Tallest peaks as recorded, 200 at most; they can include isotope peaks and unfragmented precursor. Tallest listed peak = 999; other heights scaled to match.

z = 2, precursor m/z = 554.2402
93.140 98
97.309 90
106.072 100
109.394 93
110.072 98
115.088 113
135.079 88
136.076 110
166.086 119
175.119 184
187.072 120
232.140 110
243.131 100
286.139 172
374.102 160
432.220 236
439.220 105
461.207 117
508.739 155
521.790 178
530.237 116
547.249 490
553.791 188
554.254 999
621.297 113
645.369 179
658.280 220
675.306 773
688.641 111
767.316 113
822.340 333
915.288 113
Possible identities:
  ADVM(+15.99)QDAEGR (99%)
Calculated mass: 1106.4662 Da
Mass error: -0.4 ppm
Matched intensity: 44%
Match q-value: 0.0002
Protein's organism: Pseudomonas aeruginosa
What each peak is: 175.119 y1 | 232.140 y2 | 432.220 y4 | 547.249 y5 | 675.306 y6 | 822.340 y7 | 461.207 y8^2 | 187.072 b2 | 286.139 b3 | 658.280 y6-NH3

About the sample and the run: The sample comes from Pseudomonas aeruginosa BWHPSA046. Experimental condition: strain: PAO1; material: total cell lysate; extract: streptavidin enrichment of desthiobiotin-clicked proteins. Protease used: trypsin. Which instrument? Q Exactive Plus. Multiply charged fragments may be listed at their singly charged m/z, since the data were charge-deconvoluted.